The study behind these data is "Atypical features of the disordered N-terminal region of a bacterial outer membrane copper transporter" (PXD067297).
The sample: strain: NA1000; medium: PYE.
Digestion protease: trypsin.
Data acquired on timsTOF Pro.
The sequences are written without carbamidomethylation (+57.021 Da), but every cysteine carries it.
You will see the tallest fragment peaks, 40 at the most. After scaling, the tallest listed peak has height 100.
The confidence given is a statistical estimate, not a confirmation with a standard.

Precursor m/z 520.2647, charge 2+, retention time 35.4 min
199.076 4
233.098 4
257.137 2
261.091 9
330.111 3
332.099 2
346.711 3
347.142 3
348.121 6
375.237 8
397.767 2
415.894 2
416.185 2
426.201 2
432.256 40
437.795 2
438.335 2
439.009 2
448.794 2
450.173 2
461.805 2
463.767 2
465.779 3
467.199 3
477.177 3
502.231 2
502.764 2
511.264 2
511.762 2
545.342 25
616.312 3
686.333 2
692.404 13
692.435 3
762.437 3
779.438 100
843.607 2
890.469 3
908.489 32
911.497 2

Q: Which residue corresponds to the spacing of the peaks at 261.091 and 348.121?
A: Here the gap is 87.030, a match for serine (S) with its residue mass of 87.032.

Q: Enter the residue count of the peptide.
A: Residue count: 9.

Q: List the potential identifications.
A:
1. MESFLGSIR (prob. 0.99)

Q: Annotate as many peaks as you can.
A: a2 233.098, b2 261.091, b3-H2O 330.111, y6^2 346.711, b3 348.121, y3 375.237, y4 432.256, b4-H2O 477.177, prec-H2O^2 511.264, prec-NH3^2 511.762, y5 545.342, y6 692.404, y7 779.438, y8-H2O 890.469, y8 908.489

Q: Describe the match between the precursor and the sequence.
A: m/z (calc) = 520.2657; error = -1.9 ppm.

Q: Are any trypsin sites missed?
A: None.